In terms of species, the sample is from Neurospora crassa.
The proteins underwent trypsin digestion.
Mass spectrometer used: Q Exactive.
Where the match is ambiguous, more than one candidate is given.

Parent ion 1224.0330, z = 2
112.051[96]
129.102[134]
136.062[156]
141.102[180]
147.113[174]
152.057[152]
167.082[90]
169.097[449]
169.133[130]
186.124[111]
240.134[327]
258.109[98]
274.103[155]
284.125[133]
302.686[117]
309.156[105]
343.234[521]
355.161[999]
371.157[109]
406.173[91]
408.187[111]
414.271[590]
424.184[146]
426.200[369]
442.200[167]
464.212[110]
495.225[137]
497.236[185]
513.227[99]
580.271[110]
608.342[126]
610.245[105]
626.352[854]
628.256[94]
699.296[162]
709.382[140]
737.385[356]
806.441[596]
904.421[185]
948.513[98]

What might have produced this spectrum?
* SDAPAADAATADATGDAAPT[+79.9663]PDAPVK (firm)

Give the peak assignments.
147.113 y1+
343.234 y3+
414.271 y4+
626.352 y6+
904.421 y8+
274.103 b3+
371.157 b4+
513.227 b6+
628.256 b7+
699.296 b8+
129.102 y1-H2O+
608.342 y6-H2O+
709.382 y7-H3PO4+
806.441 y8-H3PO4+
948.513 y10-H3PO4+
424.184 b5-H2O+
495.225 b6-H2O+
610.245 b7-H2O+
141.102 internal AP-CO
169.097 internal AP
240.134 internal APA
258.109 internal AAD
284.125 internal DAP
355.161 internal DAPA
426.200 internal PAADA
497.236 internal PAADAA

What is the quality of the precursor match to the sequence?
The m/z calculates to 1224.0341, so the error is -0.9 ppm.

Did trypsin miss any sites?
No, none.